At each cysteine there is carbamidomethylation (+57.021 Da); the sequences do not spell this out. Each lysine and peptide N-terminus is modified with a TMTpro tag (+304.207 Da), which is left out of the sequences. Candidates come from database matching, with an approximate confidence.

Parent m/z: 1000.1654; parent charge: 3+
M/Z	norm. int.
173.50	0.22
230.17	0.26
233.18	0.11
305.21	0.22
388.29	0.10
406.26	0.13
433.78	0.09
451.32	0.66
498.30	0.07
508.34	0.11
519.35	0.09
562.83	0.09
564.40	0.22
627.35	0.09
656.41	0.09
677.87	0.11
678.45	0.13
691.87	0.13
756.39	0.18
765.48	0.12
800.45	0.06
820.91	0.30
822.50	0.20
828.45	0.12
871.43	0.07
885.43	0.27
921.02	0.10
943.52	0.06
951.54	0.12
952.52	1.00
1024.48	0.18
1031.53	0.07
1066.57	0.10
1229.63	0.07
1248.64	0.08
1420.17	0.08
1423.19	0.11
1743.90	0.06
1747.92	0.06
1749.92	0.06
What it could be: {"KEEEEEEEEYDEGSNLK": 0.99}
Chemical formula: C109[13C]21H203N23[15N]6O50
Calculated monoisotopic mass: 2997.4760 Da
Mass error: -0.6 ppm
Explained intensity: 51%
Backbone bonds with an ion: 15 of 16
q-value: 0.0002
From protein: Malectin (Mlec, Q5FVQ4)
Residues: 229-245
Measured neutral mass: 2997.474 Da
Stretches of unproven order: K1-E2
Fragment matches: 451.32 is y1; 820.91 is b8(2+); 885.43 is b9(2+); 305.21 is tag ion; 564.40 is y2; 822.50 is y5; 1024.48 is b11(2+); 756.39 is b7(2+); 691.87 is b6(2+); 678.45 is y3; 765.48 is y4; 951.54 is y6; 1066.57 is y7; 627.35 is b5(2+); 562.83 is b4(2+); 433.78 is b2(2+); 1229.63 is y8; 498.30 is b3(2+)

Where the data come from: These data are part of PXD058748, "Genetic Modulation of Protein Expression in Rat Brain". Material from Rattus norvegicus was analysed. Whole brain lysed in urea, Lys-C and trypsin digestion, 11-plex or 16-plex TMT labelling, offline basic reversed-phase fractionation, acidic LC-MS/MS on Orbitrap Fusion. Sample conditions: material: whole brain. The digestion used trypsin. Run on Orbitrap Fusion, fragmented with HCD.